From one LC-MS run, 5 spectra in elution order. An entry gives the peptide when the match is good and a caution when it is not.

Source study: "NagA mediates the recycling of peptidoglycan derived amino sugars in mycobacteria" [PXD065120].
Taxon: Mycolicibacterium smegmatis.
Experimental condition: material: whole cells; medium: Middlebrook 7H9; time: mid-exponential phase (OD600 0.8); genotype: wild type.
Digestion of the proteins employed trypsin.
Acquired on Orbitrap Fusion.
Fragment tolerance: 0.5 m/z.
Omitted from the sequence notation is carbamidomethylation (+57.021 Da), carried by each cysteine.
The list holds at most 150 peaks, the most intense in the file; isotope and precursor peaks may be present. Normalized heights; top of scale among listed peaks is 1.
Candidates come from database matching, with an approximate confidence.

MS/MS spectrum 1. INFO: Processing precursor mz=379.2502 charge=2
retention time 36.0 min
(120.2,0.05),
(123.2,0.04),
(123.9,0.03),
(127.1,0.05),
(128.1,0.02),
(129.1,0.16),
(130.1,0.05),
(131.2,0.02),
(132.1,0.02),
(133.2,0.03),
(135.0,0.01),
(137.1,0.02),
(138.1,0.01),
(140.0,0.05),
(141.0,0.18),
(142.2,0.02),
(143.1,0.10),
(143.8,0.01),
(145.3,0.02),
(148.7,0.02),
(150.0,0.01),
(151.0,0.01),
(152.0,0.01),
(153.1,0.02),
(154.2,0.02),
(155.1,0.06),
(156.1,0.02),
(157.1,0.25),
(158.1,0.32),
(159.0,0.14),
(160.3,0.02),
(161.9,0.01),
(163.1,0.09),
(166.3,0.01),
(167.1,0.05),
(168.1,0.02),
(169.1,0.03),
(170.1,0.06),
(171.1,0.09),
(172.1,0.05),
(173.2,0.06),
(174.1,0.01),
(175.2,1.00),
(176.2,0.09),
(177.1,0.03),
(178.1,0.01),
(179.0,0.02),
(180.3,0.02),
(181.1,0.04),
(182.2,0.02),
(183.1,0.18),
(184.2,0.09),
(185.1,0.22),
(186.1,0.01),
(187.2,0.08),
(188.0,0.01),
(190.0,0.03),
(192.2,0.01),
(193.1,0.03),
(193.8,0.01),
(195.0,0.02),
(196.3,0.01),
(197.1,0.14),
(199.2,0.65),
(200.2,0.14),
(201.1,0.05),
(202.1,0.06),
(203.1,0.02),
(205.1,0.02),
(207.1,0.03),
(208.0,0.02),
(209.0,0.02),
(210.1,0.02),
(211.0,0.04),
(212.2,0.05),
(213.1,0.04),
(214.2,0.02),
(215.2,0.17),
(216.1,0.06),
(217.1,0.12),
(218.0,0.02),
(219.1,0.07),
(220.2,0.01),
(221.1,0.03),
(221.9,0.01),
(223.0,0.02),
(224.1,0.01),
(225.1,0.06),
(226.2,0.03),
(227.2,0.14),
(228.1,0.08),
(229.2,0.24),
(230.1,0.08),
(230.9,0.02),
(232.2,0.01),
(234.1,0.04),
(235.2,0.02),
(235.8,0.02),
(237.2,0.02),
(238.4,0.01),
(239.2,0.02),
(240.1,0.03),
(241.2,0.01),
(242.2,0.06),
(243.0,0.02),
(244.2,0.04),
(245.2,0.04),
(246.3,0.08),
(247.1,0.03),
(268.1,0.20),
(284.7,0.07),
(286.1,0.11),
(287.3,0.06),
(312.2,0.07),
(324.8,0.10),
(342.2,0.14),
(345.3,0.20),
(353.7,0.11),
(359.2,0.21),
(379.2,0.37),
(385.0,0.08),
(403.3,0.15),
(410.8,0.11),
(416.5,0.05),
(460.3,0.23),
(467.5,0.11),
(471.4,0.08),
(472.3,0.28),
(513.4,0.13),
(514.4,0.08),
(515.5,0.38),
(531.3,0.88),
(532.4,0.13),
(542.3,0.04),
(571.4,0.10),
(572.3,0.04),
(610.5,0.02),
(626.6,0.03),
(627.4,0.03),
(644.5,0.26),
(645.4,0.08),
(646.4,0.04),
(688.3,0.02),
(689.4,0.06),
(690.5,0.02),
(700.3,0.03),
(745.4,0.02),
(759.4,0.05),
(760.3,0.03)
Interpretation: LIATLAR
Confidence in the match: fairly high
Peaks accounted for:
| m/z | ion |
|---|---|
| 157.1 | y1-H2O |
| 158.1 | y1-NH3 |
| 175.2 | y1 |
| 199.2 | a2 |
| 227.2 | b2 |
| 229.2 | y2-NH3 |
| 246.3 | y2 |
| 359.2 | y3 |
| 460.3 | y4 |
| 531.3 | y5 |
| 532.4 | y5 13C |
| 644.5 | y6 |
| 645.4 | y6 13C |

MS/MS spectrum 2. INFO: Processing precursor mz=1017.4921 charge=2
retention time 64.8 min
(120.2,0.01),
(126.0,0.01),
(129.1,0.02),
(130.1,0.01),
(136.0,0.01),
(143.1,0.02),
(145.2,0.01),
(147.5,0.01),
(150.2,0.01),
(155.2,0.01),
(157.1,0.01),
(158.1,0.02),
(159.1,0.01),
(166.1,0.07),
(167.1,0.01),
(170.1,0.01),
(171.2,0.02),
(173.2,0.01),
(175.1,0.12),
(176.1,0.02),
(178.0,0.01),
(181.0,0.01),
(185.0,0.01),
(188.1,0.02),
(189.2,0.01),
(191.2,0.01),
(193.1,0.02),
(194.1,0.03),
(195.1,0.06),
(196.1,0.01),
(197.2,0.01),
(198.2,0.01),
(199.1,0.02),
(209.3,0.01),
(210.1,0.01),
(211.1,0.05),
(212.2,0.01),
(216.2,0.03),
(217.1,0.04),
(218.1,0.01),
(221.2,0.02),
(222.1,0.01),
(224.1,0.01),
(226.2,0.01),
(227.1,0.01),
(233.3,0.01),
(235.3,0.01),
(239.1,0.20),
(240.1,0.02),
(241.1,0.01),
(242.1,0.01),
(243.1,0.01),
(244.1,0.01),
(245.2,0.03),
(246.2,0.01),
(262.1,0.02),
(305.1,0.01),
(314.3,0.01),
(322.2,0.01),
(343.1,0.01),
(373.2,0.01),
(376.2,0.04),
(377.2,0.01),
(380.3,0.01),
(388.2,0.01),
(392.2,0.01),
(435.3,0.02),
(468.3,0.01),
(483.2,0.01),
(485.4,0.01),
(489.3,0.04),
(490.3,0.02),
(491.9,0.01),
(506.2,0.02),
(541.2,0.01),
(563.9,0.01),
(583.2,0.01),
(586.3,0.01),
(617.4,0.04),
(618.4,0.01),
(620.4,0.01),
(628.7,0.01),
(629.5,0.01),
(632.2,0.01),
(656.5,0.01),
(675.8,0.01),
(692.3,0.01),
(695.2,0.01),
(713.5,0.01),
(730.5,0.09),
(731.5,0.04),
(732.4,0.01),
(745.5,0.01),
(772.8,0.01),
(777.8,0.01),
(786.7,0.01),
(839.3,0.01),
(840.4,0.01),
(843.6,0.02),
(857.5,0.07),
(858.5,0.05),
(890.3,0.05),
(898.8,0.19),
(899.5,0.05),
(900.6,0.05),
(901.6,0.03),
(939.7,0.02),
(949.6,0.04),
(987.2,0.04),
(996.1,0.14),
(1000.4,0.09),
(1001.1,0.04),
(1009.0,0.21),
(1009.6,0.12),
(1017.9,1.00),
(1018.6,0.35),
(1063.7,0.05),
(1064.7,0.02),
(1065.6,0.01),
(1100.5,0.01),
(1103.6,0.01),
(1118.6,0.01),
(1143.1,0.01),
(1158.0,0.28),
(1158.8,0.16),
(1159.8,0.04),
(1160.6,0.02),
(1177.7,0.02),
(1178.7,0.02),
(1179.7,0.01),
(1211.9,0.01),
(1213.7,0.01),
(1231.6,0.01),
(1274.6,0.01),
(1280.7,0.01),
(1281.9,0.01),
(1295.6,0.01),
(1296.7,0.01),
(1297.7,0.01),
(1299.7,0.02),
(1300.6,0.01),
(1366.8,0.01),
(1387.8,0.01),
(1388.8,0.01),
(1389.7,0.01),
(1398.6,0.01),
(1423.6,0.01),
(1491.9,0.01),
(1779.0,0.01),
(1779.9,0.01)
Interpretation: HTPFFNNYRPQFYFR
Confidence in the match: fairly high
Peaks accounted for:
| m/z | ion |
|---|---|
| 120.2 | immonium F |
| 136.0 | immonium Y |
| 157.1 | y1-H2O |
| 158.1 | y1-NH3 |
| 175.1 | y1 |
| 211.1 | a2 |
| 221.2 | b2-H2O |
| 239.1 | b2 |
| 322.2 | y2 |
| 468.3 | y3-NH3 |
| 483.2 | b4 |
| 485.4 | y3 |
| 632.2 | y4 |
| 857.5 | y6 |
| 898.8 | y13++ |
| 1009.0 | parent-H2O++ |
| 1177.7 | b9 |
| 1274.6 | b10 |
| 1387.8 | y10-NH3 |
| 1388.8 | y10-NH3 13C |

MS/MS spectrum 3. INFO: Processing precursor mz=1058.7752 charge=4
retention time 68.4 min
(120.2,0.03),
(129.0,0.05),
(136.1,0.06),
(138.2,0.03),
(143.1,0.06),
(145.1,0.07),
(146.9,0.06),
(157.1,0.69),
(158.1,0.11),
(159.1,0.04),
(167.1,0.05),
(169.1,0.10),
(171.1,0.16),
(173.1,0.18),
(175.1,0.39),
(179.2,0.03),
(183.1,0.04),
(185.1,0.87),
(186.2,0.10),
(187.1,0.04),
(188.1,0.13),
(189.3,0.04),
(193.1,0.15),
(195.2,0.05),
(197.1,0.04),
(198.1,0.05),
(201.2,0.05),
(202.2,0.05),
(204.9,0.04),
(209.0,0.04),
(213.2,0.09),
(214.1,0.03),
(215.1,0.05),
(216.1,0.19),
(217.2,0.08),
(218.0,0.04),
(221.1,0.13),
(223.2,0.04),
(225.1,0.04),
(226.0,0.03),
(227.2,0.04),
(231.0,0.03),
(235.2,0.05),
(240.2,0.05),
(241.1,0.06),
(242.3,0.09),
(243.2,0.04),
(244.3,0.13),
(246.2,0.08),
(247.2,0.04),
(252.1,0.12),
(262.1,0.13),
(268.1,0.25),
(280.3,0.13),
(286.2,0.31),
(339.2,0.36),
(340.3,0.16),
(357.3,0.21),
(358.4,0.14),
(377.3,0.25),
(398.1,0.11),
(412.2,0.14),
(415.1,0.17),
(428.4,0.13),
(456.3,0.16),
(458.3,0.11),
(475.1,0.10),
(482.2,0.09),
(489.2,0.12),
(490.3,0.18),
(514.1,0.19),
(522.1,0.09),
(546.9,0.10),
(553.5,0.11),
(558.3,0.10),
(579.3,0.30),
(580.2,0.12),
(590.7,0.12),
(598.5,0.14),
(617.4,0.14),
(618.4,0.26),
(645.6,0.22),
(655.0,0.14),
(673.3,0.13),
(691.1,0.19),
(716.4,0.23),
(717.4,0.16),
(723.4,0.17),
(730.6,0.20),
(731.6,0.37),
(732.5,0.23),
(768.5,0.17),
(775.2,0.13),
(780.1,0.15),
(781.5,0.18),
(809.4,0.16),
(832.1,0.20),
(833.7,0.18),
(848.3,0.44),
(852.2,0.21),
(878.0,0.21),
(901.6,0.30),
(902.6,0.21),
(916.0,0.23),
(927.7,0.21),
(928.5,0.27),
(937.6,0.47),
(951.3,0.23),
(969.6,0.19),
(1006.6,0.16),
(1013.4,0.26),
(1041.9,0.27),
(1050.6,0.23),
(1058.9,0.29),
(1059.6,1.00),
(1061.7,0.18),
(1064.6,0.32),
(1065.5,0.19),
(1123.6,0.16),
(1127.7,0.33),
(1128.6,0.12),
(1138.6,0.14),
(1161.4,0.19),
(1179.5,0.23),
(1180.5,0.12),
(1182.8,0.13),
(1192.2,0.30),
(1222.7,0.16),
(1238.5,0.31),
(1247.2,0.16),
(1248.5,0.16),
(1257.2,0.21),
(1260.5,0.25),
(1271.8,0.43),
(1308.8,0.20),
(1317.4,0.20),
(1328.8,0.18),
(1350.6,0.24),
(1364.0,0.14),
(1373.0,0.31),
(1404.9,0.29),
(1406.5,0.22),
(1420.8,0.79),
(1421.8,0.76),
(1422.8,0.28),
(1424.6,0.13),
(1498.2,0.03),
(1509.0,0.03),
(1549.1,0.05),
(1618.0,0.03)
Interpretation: ALTAVSDQTHITSVPSIEQGNNDSHAIGLGQM(+15.99)NLHGYLAR
Confidence in the match: fairly high
Peaks accounted for:
| m/z | ion |
|---|---|
| 136.1 | immonium Y |
| 157.1 | a2 or y1-H2O |
| 167.1 | b2-H2O |
| 175.1 | y1 |
| 185.1 | b2 |
| 246.2 | y2 |
| 286.2 | b3 |
| 357.3 | b4 |
| 456.3 | b5 |
| 579.3 | y5 |
| 580.2 | y5 13C |
| 716.4 | y6 |
| 723.4 | y13++ |
| 780.1 | y14++ |
| 1123.6 | b22-H2O++ |
| 1127.7 | y21++ |
| 1238.5 | b12 |
| 1404.9 | y26++ |
| 1424.6 | b14 |

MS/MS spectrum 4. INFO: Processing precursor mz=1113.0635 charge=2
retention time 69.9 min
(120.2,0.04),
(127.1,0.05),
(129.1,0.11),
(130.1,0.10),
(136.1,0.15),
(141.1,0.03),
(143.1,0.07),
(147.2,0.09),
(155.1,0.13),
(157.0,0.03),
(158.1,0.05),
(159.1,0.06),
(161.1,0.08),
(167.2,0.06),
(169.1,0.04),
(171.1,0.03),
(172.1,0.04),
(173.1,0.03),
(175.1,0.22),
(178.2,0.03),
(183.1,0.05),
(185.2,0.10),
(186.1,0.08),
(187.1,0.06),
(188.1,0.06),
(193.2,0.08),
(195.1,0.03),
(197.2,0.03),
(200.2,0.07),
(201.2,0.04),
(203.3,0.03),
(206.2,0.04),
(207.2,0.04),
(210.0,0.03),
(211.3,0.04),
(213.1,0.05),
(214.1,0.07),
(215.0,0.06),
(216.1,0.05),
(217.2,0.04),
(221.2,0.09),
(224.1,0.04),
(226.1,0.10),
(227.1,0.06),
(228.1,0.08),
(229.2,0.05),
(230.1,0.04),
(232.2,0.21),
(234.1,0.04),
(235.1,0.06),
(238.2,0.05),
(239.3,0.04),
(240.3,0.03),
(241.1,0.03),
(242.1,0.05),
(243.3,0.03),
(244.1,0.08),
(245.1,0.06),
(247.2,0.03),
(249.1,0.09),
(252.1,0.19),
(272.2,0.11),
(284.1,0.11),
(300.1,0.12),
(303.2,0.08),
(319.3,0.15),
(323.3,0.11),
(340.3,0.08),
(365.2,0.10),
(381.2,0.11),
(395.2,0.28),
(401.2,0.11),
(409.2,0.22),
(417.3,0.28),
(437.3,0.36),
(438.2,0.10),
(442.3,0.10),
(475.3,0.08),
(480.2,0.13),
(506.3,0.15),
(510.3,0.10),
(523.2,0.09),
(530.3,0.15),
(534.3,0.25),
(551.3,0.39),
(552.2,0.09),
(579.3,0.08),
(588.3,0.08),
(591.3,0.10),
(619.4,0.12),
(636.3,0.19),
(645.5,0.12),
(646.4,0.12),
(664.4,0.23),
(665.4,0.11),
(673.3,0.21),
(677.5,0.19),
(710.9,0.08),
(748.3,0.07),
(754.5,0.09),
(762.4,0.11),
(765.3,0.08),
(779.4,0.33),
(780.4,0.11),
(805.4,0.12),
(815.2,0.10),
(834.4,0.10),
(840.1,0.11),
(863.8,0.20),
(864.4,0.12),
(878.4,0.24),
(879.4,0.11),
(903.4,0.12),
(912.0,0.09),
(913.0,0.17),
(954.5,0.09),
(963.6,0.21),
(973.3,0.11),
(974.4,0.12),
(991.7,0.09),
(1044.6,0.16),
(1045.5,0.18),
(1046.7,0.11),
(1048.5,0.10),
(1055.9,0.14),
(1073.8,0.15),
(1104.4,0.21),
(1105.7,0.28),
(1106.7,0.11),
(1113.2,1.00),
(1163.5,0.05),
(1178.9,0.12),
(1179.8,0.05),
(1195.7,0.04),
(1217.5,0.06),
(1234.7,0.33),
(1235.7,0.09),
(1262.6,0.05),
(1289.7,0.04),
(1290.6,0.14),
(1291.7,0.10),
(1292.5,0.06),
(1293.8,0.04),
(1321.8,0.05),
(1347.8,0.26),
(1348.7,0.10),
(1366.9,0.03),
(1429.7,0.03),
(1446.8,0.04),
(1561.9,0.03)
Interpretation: unknown

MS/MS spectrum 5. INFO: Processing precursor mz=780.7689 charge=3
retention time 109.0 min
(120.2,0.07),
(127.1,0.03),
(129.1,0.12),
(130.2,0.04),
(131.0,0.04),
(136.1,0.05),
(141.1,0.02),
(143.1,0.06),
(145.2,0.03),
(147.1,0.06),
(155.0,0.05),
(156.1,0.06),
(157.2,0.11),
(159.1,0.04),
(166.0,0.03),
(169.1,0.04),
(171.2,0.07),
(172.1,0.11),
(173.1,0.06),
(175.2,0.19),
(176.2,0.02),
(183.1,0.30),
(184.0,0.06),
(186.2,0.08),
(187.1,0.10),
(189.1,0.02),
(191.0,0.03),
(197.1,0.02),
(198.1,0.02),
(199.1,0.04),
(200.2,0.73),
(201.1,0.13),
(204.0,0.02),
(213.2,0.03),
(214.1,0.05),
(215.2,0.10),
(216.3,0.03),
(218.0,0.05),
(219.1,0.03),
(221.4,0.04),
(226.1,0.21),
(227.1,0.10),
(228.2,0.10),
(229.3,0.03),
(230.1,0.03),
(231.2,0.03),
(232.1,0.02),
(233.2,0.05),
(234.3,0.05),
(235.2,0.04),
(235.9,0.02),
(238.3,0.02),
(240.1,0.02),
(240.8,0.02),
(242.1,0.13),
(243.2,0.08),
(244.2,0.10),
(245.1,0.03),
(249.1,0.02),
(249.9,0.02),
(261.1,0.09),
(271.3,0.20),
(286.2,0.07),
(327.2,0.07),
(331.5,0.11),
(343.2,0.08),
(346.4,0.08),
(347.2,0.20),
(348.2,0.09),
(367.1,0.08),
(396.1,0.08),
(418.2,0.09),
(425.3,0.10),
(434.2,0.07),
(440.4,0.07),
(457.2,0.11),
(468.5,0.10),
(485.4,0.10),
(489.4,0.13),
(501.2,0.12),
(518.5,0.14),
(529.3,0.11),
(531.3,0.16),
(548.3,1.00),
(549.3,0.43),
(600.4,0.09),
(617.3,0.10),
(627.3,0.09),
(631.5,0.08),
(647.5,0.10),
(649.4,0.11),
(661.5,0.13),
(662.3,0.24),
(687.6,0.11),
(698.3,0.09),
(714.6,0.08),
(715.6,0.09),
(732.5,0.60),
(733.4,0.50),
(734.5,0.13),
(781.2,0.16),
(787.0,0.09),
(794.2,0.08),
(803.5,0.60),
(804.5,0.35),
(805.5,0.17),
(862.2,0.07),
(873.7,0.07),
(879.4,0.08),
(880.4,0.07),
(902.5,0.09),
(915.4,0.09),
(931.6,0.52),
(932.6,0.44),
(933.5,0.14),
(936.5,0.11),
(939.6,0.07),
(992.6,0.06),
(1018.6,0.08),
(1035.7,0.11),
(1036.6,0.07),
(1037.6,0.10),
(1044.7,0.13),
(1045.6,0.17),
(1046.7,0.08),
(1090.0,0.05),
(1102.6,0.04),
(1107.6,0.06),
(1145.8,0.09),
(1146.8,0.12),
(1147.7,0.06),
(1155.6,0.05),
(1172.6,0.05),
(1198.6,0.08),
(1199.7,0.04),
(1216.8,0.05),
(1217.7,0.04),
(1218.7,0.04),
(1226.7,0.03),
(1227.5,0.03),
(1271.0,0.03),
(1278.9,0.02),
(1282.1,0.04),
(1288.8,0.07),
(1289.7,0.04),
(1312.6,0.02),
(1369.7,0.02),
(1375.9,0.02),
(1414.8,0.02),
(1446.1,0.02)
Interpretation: no reliable match